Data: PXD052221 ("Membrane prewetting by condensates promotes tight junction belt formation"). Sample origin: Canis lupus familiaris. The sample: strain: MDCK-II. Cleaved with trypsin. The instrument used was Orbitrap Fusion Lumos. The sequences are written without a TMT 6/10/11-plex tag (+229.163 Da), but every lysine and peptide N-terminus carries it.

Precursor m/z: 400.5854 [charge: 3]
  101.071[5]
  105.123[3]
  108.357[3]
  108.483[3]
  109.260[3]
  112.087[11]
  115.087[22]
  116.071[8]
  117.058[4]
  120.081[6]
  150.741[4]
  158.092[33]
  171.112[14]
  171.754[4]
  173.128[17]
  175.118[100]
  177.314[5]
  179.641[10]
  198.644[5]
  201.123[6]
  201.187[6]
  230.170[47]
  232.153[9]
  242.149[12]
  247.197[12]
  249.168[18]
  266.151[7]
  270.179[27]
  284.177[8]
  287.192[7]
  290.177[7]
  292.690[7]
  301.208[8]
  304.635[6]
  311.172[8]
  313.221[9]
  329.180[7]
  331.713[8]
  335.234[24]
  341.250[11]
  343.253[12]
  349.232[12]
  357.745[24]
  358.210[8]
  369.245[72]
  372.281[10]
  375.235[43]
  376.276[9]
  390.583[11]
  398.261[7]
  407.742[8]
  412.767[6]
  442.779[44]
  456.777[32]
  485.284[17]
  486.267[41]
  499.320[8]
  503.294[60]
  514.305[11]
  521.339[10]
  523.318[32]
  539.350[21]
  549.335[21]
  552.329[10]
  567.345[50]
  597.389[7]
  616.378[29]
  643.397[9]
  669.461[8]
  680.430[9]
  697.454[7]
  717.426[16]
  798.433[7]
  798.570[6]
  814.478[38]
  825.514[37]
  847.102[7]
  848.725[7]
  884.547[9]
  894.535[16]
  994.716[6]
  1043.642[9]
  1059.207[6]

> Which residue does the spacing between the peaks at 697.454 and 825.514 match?
Peak-to-peak difference 128.060; matches glutamine (Q), residue mass 128.059.

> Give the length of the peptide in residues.
It has 8 residues.

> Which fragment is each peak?
101.07: imm(Q) | 112.09: imm(R-NH3) | 158.09: y1-NH3 | 173.13: internal SL-CO | 175.12: y1 | 201.12: internal SL | 230.17: intact tag | 242.15: internal LQ | 284.18: b3-NH3²⁺ | 292.69: b3²⁺ | 311.17: internal LQS-H2O | 329.18: internal LQS | 349.23: b4²⁺ | 358.21: y3-NH3 | 375.24: y3 | 407.74: y7²⁺ | 456.78: b6²⁺ | 485.28: y4-H2O | 486.27: y4-NH3 | 503.29: y4 | 567.35: b3-NH3 | 616.38: y5 | 669.46: a4 | 680.43: b4-NH3 | 697.45: b4 | 717.43: y6 | 814.48: y7 | 825.51: b5 | 894.54: b6-H2O

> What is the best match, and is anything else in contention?
RPTLQSLR (99%)

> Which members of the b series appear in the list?
b3, b4, b5 and b6.

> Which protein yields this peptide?
Rho GTPase activating protein 27 (ARHGAP27, A0A8I3MYE5), residues 849 to 856; number of other genes with the same peptide: 1.